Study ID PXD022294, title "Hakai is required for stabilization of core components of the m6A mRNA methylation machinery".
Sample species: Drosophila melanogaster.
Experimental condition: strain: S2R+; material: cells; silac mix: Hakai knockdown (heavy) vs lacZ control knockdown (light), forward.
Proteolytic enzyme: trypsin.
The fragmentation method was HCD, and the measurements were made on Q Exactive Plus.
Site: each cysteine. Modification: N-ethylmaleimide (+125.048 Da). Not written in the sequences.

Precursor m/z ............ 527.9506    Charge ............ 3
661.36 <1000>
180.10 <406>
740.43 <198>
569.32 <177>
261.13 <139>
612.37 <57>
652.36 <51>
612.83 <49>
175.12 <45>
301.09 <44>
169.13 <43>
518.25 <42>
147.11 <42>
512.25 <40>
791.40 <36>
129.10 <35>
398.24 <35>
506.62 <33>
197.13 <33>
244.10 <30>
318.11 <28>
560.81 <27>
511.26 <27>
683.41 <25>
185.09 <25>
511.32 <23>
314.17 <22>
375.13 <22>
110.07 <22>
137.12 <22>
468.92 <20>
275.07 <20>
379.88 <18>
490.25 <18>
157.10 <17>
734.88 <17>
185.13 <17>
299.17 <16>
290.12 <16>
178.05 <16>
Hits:
* IM[Oxidation]PSPGGYVVPHRR: 0.90
Modified residues: oxidation on M2
Error: +3.4 ppm
Cleavages seen: 5 of 13
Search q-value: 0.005
Identified fragments:
imm. H: 110.07
internal PS-CO: 157.10
y1: 175.12
internal PS: 185.09
b2-CH4SO: 197.13
b2: 261.13
y13+++: 490.25
parent-CH4SO+++: 506.62
y10-NH3++: 560.81
y10++: 569.32
y11++: 612.83
y12-H2O++: 652.36
y12++: 661.36
y13++: 734.88